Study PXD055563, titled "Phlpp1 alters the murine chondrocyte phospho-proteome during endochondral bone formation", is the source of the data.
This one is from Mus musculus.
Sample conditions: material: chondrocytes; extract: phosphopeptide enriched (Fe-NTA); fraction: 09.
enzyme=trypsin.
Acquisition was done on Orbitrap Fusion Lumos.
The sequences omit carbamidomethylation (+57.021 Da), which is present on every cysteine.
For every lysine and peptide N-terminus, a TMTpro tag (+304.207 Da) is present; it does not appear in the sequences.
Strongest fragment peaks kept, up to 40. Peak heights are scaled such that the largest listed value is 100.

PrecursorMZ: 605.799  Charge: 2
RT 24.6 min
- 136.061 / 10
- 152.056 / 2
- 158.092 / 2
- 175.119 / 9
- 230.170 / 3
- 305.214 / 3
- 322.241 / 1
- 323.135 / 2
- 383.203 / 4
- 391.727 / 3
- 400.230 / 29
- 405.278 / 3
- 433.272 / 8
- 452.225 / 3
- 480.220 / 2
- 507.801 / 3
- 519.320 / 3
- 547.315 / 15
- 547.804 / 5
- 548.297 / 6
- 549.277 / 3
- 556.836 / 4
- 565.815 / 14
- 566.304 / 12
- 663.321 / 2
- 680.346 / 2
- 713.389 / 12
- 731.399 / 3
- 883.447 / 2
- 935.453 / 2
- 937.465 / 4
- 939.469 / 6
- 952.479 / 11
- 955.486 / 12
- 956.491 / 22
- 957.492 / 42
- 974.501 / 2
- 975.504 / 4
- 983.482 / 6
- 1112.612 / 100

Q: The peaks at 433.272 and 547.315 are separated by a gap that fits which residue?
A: A gap of 114.043 fits asparagine (N), residue mass 114.043.

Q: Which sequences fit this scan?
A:
#1 QNPS(+79.97)PGAR	99%

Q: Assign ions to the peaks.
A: y1-NH3 at 158.092 | y1 at 175.119 | intact tag at 305.214 | y4-NH3 at 383.203 | y4 at 400.230 | a1 at 405.278 | b1 at 433.272 | a2 at 519.320 | b2 at 547.315 | y6-H3PO4 at 566.304 | y7-H3PO4 at 680.346 | b4-H3PO4 at 713.389

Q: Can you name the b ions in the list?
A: b1 and b2.